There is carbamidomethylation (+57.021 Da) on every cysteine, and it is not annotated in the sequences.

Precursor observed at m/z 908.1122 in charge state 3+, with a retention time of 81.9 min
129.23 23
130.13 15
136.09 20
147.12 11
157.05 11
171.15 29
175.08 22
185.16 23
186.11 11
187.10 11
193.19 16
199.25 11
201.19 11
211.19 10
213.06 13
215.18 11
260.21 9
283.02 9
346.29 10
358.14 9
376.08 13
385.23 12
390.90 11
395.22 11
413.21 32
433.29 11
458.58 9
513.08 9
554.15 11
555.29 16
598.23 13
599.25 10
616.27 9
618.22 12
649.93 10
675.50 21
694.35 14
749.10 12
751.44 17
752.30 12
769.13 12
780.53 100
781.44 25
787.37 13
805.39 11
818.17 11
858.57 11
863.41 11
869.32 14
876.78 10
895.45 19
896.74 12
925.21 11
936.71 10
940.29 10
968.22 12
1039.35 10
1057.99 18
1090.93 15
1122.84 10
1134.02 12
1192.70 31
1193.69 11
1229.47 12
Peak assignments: 175.08 is y1+ +R, 385.23 is y3+ +PL, 193.19 is y3++, 555.29 is y5+ +GL, 780.53 is y7+ +PQ, 390.90 is y7++, 895.45 is y8+ +D, 1192.70 is y11+ +PSL, 616.27 is b6+, 157.05 is y1-H2O+, 413.21 is b4-NH3+, 598.23 is b6-H2O+, 805.39 is b14-H2O++, 136.09 is Imm-Y, 781.44 is y7+ 13C, 1193.69 is y11+ 13C
Match: QSLTADGWQHENYPSLDPQGLPLR (90%)
Mods: none | Molecular formula: C120H180N34O39 | Source protein: glycogen phosphorylase (MSMEG_4915, A0R1Y2) | Species: Mycolicibacterium smegmatis | Residues the ladder does not order: Q1-D6, G7-Y13, P14-L16, P18-Q19, G20-L21, P22-L23

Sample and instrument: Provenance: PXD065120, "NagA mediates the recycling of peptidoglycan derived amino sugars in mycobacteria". The sample under study is from Mycolicibacterium smegmatis. Sample conditions: material: whole cells; medium: Middlebrook 7H9; time: mid-exponential phase (OD600 0.8); genotype: nagA deletion mutant. Enzyme: trypsin. Mass spectrometer: Orbitrap Fusion. The fragment scans are low resolution (about ±0.5 m/z).